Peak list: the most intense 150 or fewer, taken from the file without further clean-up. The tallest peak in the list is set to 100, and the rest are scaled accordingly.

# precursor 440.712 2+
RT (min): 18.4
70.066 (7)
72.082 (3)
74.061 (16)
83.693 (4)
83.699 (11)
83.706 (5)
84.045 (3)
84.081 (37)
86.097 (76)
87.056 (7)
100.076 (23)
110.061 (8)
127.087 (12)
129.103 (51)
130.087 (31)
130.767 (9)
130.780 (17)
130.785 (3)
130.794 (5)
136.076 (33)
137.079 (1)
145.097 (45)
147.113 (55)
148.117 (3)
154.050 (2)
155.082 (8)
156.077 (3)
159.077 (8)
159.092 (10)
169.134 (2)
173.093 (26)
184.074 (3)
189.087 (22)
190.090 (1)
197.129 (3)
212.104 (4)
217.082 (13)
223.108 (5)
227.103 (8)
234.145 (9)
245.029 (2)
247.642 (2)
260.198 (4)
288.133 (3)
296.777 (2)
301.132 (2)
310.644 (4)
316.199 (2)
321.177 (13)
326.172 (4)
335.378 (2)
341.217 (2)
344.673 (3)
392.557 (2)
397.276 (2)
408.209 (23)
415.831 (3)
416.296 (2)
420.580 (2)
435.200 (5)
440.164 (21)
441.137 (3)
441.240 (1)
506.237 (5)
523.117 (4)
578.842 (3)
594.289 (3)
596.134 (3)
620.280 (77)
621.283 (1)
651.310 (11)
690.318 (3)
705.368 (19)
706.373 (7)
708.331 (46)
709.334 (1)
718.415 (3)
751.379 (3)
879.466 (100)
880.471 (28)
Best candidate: ATGGWSSSK
Probability: 0.99
Elemental formula: C37H57N11O14 | Calculated monoisotopic mass: 879.4086 Da | Explained intensity: 39% | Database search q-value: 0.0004 | From protein: Bromo adjacent homology domain-containing 1 protein (BAHD1, Q8TBE0) | Taxon: Homo sapiens
Ion assignments: 74.061 [T immonium]; 84.081 [K-NH3 immonium]; 129.103 [y1-H2O]; 130.087 [y1-NH3]; 145.097 [a2]; 147.113 [y1]; 148.117 [y1 isotope]; 155.082 [b2-H2O]; 159.092 [W immonium]; 173.093 [b2]; 212.104 [b3-H2O]; 234.145 [y2]; 301.132 [int. GGW]; 321.177 [y3]; 408.209 [y4]; 594.289 [y5]; 651.310 [y6]; 690.318 [y7-H2O]; 708.331 [y7]; 709.334 [y7 isotope]

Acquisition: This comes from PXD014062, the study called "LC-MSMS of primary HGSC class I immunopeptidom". Species sampled: Homo sapiens. Conditions of this sample: material: ovarian tumor tissue; clinical group: high-grade serous ovarian carcinoma; extract: MHC class I immunoprecipitated peptides (W6/32). Keep in mind that nobody digested this sample with a protease before measuring it. Analysis was carried out on Q Exactive HF.